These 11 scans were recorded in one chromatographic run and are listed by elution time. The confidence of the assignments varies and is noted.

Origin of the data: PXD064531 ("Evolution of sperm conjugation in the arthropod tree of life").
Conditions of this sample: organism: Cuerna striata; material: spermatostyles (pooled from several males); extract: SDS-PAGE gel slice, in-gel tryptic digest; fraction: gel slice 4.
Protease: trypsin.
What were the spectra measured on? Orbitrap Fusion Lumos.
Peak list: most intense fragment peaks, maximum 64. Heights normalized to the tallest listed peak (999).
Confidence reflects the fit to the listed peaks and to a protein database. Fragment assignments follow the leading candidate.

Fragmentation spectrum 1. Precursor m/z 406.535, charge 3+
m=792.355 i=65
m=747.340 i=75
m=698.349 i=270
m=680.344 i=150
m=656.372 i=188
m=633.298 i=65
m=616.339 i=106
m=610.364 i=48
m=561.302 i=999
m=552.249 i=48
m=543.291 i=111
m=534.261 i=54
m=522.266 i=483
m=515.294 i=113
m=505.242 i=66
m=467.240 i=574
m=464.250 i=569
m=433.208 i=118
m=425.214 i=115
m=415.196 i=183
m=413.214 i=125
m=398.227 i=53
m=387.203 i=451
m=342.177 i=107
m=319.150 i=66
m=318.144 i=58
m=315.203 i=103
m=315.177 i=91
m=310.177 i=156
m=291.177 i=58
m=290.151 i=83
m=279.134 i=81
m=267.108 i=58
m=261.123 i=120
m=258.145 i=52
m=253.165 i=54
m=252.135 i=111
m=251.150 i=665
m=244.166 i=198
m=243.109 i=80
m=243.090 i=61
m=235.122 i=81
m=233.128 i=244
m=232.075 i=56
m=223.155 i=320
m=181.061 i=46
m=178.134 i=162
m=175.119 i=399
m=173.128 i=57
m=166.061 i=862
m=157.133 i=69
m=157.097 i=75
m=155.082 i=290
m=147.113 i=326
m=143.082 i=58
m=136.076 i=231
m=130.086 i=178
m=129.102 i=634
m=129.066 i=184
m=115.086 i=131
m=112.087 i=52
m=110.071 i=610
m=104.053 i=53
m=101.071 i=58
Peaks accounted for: 147.113 is y1 +K, 413.214 is y3 +HE, 633.298 is y5 +GY, 747.340 is y6 +N, 143.082 is b2 +AA, 129.102 is y1-18, 130.086 is y1-17, 258.145 is y2-18, 115.086 is a2, 101.071 is immonium Q, 110.071 is immonium H, 136.076 is immonium Y
Top candidate: AALSQNGYHEK
Assignment confidence: very likely, 90%
Order taken from the database: L3-Q5, G7-Y8, H9-E10

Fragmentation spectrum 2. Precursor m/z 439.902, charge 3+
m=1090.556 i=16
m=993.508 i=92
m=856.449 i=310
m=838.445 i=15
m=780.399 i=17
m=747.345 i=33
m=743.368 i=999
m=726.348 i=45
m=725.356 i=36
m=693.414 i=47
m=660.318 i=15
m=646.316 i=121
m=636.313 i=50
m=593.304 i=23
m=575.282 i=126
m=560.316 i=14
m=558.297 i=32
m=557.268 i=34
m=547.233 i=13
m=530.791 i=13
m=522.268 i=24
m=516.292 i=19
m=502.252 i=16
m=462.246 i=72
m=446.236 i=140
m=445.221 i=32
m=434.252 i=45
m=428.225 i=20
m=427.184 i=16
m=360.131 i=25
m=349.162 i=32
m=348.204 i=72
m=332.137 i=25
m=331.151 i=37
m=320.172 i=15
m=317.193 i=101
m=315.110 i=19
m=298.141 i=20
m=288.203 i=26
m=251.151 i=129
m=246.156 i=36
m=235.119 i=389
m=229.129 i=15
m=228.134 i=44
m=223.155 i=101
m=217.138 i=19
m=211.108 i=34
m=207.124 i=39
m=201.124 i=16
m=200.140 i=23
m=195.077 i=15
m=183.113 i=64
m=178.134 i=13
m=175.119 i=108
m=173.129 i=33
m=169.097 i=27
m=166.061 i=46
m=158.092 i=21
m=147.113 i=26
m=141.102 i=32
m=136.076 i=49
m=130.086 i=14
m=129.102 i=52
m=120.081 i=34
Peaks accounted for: 175.119 is y1 +R, 246.156 is y2 +A, 317.193 is y3 +A, 446.236 is y4 +E, 575.282 is y5 +E, 646.316 is y6 +A, 743.368 is y7 +P, 856.449 is y8 +L, 993.508 is y9 +H, 1090.556 is y10 +P, 228.134 is b2 +IN, 462.246 is b4 +PH, 158.092 is y1-17, 229.129 is y2-17, 428.225 is y4-18, 557.268 is y5-18, 725.356 is y7-18, 726.348 is y7-17, 838.445 is y8-18, 211.108 is b2-17, 445.221 is b4-17, 200.140 is a2, 434.252 is a4, 141.102 is internal PA-28, 169.097 is internal PA, 207.124 is internal PH-28, 223.155 is internal HL-28, 235.119 is internal PH, 251.151 is internal HL, 298.141 is internal PAE, 348.204 is internal PHL, 349.162 is internal NPH, 427.184 is internal PAEE, 516.292 is internal PHLPA
Top candidate: INPHLPAEEAAR
Assignment confidence: near certain, 99%
Order taken from the database: I1-N2

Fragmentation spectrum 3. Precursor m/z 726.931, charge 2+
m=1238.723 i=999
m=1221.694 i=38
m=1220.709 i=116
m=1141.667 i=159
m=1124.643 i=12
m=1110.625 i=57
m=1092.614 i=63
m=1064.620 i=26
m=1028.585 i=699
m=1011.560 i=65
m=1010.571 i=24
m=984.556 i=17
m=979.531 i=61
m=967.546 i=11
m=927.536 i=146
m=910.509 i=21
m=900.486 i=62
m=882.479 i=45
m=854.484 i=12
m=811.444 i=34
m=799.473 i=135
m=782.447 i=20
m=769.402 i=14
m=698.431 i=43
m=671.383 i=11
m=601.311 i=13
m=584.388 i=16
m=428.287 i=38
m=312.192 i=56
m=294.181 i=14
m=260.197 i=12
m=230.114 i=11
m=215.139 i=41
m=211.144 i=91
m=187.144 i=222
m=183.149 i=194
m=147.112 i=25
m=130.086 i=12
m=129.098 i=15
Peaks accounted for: 147.112 is y1 +K, 260.197 is y2 +L, 428.287 is y4 +PA, 584.388 is y5 +R, 698.431 is y6 +N, 799.473 is y7 +T, 927.536 is y8 +Q, 1028.585 is y9 +T, 1141.667 is y10 +I, 1238.723 is y11 +P, 215.139 is b2 +TI, 312.192 is b3 +P, 130.086 is y1-17, 782.447 is y7-17, 910.509 is y8-17, 1010.571 is y9-18, 1011.560 is y9-17, 1124.643 is y10-17, 1220.709 is y11-18, 1221.694 is y11-17, 294.181 is b3-18, 187.144 is a2, 183.149 is internal IP-28, 211.144 is internal IP, 230.114 is internal TQ
Top candidate: TIPITQTNRPALK
Assignment confidence: near certain, 99%
Order taken from the database: T1-I2, P10-A11

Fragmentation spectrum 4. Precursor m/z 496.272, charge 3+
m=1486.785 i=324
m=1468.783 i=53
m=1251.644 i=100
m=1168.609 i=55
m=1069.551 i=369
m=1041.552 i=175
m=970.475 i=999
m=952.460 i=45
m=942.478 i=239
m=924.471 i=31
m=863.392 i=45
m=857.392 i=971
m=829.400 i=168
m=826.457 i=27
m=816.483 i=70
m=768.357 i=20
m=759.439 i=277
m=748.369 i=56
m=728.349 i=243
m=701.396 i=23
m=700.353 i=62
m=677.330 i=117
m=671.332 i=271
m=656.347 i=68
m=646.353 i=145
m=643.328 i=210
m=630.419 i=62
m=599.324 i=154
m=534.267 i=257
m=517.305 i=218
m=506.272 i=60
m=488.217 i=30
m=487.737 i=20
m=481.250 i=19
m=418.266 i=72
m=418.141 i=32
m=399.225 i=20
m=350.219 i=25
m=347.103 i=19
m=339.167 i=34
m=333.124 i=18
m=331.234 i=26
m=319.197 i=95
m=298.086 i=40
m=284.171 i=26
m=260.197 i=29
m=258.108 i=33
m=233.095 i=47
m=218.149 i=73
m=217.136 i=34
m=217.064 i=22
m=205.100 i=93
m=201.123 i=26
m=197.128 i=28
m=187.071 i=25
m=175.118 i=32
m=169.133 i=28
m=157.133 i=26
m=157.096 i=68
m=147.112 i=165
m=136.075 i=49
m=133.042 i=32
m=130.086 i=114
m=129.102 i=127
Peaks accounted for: 147.112 is y1 +K, 218.149 is y2 +A, 319.197 is y3 +T, 418.266 is y4 +V, 630.419 is y6 +LV, 816.483 is y8 +GE, 534.267 is b4, 671.332 is b5 +H, 728.349 is b6 +G, 857.392 is b7 +E, 970.475 is b8 +L, 1069.551 is b9 +V, 1168.609 is b10 +V, 129.102 is y1-18, 130.086 is y1-17, 201.123 is y2-17, 952.460 is b8-18, 1251.644 is b11-18, 506.272 is a4, 643.328 is a5, 700.353 is a6, 829.400 is a7, 942.478 is a8, 1041.552 is a9, 187.071 is internal GE, 399.225 is internal GELV
Top candidate: TRFEHGELVVTAK
Assignment confidence: near certain, 99%
Order taken from the database: T1-E4

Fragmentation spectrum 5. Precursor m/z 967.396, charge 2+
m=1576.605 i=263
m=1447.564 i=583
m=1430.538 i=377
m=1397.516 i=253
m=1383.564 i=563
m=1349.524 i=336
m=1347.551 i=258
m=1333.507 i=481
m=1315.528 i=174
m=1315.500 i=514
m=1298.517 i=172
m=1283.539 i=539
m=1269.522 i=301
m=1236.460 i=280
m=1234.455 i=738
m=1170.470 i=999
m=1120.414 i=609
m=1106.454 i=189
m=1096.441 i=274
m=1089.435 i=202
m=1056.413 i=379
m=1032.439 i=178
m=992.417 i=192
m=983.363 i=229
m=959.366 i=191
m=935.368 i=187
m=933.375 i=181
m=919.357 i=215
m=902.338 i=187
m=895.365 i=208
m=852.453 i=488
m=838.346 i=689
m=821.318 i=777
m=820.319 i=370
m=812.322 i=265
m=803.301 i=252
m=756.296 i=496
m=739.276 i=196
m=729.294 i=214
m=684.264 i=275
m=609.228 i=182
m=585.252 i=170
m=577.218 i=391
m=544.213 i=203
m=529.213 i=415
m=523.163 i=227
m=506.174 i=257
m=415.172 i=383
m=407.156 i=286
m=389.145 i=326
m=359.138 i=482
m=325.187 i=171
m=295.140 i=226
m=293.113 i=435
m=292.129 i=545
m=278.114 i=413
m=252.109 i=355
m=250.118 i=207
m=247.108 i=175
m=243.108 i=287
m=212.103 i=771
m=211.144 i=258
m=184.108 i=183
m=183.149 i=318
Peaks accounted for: 838.346 is y6, 1315.528 is y10, 211.144 is b2 +IP, 325.187 is b3 +N, 933.375 is b8, 1096.441 is b9 +Y, 1347.551 is b11 +HN, 292.129 is y2-18, 293.113 is y2-17, 407.156 is y3-17, 684.264 is y5-17, 821.318 is y6-17, 1298.517 is y10-17, 902.338 is y14-17^2, 1032.439 is b9-64, 1283.539 is b11-64, 183.149 is a2, 359.138 is internal PNM(+15.99), 415.172 is internal YHN, 506.174 is internal PNM(+15.99)M(+15.99), 529.213 is internal HNYN, 544.213 is internal NEYH
Top candidate: IPNM(+15.99)M(+15.99)ANEYHNYNQY
Assignment confidence: very likely, 90%
Order taken from the database: I1-P2, A6-E8, H10-N11, Y12-Y15

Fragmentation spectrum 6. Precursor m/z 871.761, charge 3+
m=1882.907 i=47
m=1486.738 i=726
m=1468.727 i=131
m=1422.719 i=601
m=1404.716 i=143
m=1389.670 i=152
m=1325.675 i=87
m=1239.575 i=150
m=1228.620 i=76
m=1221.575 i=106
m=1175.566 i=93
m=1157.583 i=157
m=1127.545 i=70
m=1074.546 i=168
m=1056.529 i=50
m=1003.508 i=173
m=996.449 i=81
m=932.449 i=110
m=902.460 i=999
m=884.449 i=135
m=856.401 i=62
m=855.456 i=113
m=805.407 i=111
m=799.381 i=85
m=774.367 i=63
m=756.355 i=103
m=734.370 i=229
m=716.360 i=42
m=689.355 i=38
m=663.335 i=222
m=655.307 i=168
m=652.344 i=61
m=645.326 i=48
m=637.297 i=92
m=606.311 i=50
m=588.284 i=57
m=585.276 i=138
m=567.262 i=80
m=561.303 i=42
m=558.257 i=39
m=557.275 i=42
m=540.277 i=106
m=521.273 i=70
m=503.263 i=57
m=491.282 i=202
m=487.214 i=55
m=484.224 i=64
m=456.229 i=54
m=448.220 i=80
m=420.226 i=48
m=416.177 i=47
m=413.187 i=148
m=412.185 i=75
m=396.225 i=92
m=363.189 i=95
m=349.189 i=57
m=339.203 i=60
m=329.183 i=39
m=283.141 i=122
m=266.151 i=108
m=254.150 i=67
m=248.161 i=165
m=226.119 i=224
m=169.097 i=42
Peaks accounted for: 248.161 is y2 +TK, 363.189 is y3 +D, 491.282 is y4 +K, 606.311 is y5 +D, 663.335 is y6 +G, 734.370 is y7 +A, 805.407 is y8 +A, 902.460 is y9 +P, 1003.508 is y10 +T, 1074.546 is y11 +A, 1221.575 is y12 +M(+15.99), 1389.670 is y14 +PA, 1486.738 is y15 +P, 329.183 is b4, 1127.545 is b12, 645.326 is y6-18, 716.360 is y7-18, 884.449 is y9-18, 1056.529 is y11-18, 1157.583 is y12-64, 1228.620 is y13-64, 1325.675 is y14-64, 1422.719 is y15-64, 1468.727 is y15-18, 1882.907 is y20-64, 254.150 is b3-18, 169.097 is internal PA, 226.119 is internal PQ, 266.151 is internal PPA, 283.141 is internal GPQ, 339.203 is internal PQL, 396.225 is internal LGPQ, 412.185 is internal PAAGD, 413.187 is internal M(+15.99)PPA, 416.177 is internal GDKD, 484.224 is internal PPAM(+15.99)A, 540.277 is internal PAAGDK, 585.276 is internal PPAM(+15.99)AT
Top candidate: ASLGPQLGAQGM(+15.99)PPAM(+15.99)ATPAAGDKDTK
Assignment confidence: likely, 65%
Other possibilities: ASIGPQLGAQGM(+15.99)PPAM(+15.99)ATPAAGDKDTK [long shot, 35%]

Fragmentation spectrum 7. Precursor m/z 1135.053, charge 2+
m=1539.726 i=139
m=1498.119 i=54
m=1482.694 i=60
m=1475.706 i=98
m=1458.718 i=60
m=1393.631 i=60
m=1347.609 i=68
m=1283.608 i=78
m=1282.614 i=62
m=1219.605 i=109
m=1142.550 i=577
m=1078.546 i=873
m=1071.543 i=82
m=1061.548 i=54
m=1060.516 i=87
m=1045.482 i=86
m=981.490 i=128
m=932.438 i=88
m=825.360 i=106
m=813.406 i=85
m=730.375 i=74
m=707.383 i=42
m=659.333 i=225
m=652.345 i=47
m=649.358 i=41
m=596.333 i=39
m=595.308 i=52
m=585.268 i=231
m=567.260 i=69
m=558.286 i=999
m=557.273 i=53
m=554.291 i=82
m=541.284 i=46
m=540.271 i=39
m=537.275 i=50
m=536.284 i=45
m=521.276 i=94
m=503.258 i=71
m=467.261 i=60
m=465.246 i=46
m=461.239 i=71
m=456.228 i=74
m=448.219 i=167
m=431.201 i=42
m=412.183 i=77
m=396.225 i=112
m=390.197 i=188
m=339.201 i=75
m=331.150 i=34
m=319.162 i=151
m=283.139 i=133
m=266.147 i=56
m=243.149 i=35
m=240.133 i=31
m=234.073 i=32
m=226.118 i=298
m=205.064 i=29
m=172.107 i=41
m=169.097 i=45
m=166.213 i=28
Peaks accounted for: 319.162 is y3 +GDK, 390.197 is y4 +A, 461.239 is y5 +A, 558.286 is y6 +P, 659.333 is y7 +T, 730.375 is y8 +A, 1045.482 is y11 +PAM(+15.99), 1142.550 is y12 +P, 554.291 is b6, 1539.726 is b16, 540.271 is y6-18, 813.406 is y9-64, 1078.546 is y12-64, 1282.614 is y14-64, 536.284 is b6-18, 649.358 is b7-18, 240.133 is internal PAA, 266.147 is internal PPA, 283.139 is internal GPQ, 339.201 is internal PQL, 396.225 is internal LGPQ, 412.183 is internal PAAGD, 467.261 is internal PQLGA, 585.268 is internal PPAM(+15.99)AT, 1283.608 is y14-64 M+1
Top candidate: ASLGPQLGAQGM(+15.99)PPAM(+15.99)ATPAAGDK
Assignment confidence: toss-up, 60%
Other possibilities: ASIGPQLGAQGM(+15.99)PPAM(+15.99)ATPAAGDK [long shot, 30%]

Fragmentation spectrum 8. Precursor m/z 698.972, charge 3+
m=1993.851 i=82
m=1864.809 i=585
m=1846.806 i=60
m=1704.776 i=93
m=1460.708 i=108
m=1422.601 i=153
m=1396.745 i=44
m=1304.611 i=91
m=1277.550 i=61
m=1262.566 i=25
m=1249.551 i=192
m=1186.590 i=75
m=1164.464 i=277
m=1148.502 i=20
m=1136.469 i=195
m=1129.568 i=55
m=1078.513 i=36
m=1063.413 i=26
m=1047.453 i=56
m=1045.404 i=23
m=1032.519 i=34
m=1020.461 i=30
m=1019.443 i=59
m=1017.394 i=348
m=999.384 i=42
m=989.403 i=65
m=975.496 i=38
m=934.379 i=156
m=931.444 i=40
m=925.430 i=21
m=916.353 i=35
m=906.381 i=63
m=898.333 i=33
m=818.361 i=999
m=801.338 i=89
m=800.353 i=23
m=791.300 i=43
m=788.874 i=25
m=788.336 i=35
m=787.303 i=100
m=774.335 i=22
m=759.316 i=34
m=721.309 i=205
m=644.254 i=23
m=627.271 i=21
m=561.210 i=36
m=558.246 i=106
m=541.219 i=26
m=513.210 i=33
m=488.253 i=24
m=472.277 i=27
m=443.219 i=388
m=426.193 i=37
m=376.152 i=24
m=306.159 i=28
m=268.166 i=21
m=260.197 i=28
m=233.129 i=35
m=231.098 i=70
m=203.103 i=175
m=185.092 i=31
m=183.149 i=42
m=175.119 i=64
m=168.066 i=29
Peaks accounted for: 175.119 is y1 +R, 306.159 is y2 +M, 443.219 is y3 +H, 558.246 is y4 +D, 721.309 is y5 +Y, 818.361 is y6 +P, 931.444 is y7 +I, 1078.513 is y8 +F, 1304.611 is y10 +PE, 1460.708 is y11 +R, 1704.776 is y13 +ED, 1864.809 is y14 +C(+57.02), 1993.851 is y15 +E, 231.098 is b2 +TE, 791.300 is b6, 1017.394 is b8 +PE, 1164.464 is b9 +F, 1277.550 is b10 +I, 426.193 is y3-17, 541.219 is y4-17, 800.353 is y6-18, 801.338 is y6-17, 1846.806 is y14-18, 999.384 is b8-18, 203.103 is a2, 989.403 is a8, 1136.469 is a9, 1249.551 is a10, 376.152 is internal PYD, 513.210 is internal PYDH, 561.210 is internal C(+57.02)EDR, 644.254 is internal PYDHM
Top candidate: TEC(+57.02)EDRPEFIPYDHMR
Assignment confidence: near certain, 99%
Order taken from the database: E4-D5, P7-E8

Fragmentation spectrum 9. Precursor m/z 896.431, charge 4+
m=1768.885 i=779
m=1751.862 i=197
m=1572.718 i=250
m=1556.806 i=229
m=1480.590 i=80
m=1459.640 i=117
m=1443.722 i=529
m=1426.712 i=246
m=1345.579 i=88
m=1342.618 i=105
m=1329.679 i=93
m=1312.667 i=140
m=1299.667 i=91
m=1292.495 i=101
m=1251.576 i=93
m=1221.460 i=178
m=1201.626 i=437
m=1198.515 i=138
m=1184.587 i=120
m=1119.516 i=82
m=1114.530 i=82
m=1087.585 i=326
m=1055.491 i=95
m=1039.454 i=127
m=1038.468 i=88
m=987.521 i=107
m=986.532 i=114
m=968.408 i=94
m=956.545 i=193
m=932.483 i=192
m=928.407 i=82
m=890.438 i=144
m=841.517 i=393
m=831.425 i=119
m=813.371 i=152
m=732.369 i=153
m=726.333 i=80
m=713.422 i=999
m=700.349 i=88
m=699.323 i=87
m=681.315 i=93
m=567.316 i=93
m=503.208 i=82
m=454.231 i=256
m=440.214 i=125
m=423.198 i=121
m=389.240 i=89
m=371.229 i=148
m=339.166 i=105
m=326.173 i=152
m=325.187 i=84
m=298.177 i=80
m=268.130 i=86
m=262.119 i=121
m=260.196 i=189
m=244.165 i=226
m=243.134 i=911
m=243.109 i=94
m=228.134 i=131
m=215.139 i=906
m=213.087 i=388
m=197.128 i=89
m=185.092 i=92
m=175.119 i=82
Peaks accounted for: 260.196 is y2 +LK, 389.240 is y3 +E, 713.422 is y6 +PNI, 841.517 is y7 +K, 956.545 is y8 +D, 1087.585 is y9 +M, 1201.626 is y10 +N, 1329.679 is y11 +Q, 1443.722 is y12 +N, 1556.806 is y13 +I, 1768.885 is y15 +PD, 1251.576 is y22^2, 1038.468 is y27^3, 243.134 is b2 +IE, 371.229 is y3-18, 1184.587 is y10-17, 1312.667 is y11-17, 1426.712 is y12-17, 1751.862 is y15-17, 215.139 is a2, 185.092 is internal PD-28, 213.087 is internal PD, 228.134 is internal IN, 243.109 is internal NQ, 262.119 is internal NF, 325.187 is internal PNI, 326.173 is internal PDI, 440.214 is internal PDIN, 454.231 is internal PNIE, 567.316 is internal PNIEL
Top candidate: IEINFNVNHSVDSDTEPDINQNMDKPNIELK
Assignment confidence: very likely, 90%
Order taken from the database: I1-E2, I3-N4, F5-H9, S10-E16, P17-D18, P26-I28, L30-K31

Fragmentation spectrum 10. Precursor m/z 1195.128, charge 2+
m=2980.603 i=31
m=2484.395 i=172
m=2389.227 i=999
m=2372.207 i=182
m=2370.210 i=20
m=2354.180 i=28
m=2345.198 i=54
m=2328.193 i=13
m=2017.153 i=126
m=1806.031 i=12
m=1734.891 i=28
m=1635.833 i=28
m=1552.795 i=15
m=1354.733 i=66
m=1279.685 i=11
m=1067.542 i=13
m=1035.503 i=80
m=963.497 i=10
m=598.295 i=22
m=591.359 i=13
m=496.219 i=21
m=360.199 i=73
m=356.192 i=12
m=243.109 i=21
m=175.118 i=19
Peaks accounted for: 175.118 is y1 +R, 598.295 is y4 +PYY, 1067.542 is y9, 1279.685 is y11 +LV, 1552.795 is y14 +SAD, 591.359 is b5, 1635.833 is y15-64, 1734.891 is y16-64
Top candidate: VLQHLVM(+15.99)SADLVGEALVPYYR
Assignment confidence: very likely, 90%
Order taken from the database: V1-L5, V6-M7, S8-D10, L11-V12, G13-V17, P18-Y20

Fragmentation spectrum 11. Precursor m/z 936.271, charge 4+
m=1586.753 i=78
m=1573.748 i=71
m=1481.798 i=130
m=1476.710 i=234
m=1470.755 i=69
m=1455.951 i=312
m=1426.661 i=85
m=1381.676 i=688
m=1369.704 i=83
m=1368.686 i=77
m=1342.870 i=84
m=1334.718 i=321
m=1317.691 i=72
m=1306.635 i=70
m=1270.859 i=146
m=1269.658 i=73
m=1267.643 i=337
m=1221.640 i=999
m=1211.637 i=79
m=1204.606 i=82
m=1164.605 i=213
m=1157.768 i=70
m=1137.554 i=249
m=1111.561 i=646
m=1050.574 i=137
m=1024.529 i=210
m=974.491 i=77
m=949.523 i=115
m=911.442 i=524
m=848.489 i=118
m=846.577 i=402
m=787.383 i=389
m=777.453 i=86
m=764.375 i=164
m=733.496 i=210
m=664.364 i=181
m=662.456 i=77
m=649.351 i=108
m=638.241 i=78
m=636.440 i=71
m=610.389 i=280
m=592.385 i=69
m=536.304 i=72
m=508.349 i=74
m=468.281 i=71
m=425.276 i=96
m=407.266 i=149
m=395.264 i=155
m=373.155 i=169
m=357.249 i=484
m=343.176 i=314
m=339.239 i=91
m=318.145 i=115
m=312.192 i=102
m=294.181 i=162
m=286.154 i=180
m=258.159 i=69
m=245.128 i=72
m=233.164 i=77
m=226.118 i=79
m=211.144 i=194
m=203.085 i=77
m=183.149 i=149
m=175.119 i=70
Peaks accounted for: 357.249 is y3 +PLK, 649.351 is y5 +YE, 764.375 is y6 +D, 911.442 is y7 +F, 1024.529 is y8 +I, 1111.561 is y9 +S, 1267.643 is y11 +GV, 1368.686 is y12 +T, 610.389 is b6, 1342.870 is b13, 1455.951 is b14 +I, 339.239 is y3-18, 468.281 is y4-18, 592.385 is b6-18, 395.264 is internal PLIA, 662.456 is internal PLKPLI
Top candidate: GKPITIPLKPLIAIPTTSGTGSETTGVSIFDYEPLK
Assignment confidence: very likely, 90%
Order taken from the database: G1-I6, P7-A13, P15-T24, G26-V27, Y32-E33, P34-K36